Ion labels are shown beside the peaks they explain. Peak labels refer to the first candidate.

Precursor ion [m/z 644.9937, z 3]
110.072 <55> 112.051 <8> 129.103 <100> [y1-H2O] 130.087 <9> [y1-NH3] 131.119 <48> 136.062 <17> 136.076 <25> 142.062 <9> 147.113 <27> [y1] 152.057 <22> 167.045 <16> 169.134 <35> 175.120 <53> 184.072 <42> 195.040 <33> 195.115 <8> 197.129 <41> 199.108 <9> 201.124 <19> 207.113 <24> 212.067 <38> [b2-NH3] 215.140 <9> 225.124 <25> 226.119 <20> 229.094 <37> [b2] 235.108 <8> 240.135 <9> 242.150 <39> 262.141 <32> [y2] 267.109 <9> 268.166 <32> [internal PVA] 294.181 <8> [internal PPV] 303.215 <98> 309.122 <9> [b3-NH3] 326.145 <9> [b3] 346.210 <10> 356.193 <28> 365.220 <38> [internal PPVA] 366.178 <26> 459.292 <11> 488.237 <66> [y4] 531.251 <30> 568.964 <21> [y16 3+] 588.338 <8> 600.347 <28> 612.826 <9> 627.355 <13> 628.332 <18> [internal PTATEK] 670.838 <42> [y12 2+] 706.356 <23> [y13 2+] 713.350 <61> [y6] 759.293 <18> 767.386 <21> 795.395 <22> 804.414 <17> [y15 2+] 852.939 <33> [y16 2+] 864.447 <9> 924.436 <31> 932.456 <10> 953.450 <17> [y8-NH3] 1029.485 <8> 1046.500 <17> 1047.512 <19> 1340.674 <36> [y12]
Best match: NNPPVAPTATEKPQPEDK
Assignment confidence: 90%
Mods: none | Monoisotopic mass: 1931.9589 Da | Explained intensity: 40% | Bonds covered: 8 of 17 | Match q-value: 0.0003 | Neutral mass: 1931.959 Da

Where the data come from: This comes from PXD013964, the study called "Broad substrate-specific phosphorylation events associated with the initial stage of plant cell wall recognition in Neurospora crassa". Sample organism: Neurospora crassa. Protein digestion was performed with trypsin. Tandem mass spectra were obtained on Q Exactive.